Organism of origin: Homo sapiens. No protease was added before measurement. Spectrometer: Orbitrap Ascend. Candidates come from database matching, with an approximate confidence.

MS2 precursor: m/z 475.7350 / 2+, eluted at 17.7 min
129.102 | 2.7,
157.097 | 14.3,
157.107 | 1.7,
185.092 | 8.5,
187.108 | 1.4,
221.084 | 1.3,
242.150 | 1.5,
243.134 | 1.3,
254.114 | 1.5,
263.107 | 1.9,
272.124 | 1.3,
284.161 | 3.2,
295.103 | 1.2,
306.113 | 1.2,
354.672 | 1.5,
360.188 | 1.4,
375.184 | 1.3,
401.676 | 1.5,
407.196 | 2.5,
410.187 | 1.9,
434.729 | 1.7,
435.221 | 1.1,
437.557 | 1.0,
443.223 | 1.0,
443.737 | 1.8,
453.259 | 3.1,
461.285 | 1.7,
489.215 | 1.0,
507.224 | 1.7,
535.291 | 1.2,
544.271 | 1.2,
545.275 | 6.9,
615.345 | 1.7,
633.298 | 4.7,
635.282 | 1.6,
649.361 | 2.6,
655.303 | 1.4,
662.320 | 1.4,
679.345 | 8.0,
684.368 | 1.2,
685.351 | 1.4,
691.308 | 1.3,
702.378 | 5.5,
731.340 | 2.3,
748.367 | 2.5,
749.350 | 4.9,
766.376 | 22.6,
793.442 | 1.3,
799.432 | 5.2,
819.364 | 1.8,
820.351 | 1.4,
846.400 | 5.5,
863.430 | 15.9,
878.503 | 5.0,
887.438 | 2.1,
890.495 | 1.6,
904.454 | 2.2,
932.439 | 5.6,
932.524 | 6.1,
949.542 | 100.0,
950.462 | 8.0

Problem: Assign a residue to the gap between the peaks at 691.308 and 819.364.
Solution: They sit 128.056 apart, and that matches glutamine (Q) (residue mass 128.059).

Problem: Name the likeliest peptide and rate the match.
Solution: SPSGSKM[Oxidation]QL
Chance of being right: 99%

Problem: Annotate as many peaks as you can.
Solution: 157.10 (a2), 185.09 (b2), 242.15 (y2-H2O), 243.13 (y2-NH3), 254.11 (b3-H2O), 272.12 (b3), 360.19 (internal SGSK), 401.68 (b8-NH3(2+)), 407.20 (y3), 410.19 (b8(2+)), 443.74 (prec-CH4SO(2+)), 535.29 (y4), 544.27 (b6), 615.35 (y6-CH4SO), 662.32 (y6-NH3), 679.35 (y6), 691.31 (b7), 702.38 (y7-CH4SO), 748.37 (y7-H2O), 749.35 (y7-NH3), 766.38 (y7), 799.43 (y8-CH4SO), 819.36 (b8), 846.40 (y8-NH3), 863.43 (y8), 950.46 (prec)

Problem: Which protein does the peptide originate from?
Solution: Mitotic spindle assembly checkpoint protein MAD1 (MAD1L1, Q9Y6D9), residues 669 to 677.

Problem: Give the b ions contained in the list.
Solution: b2, b3, b6, b7 and b8.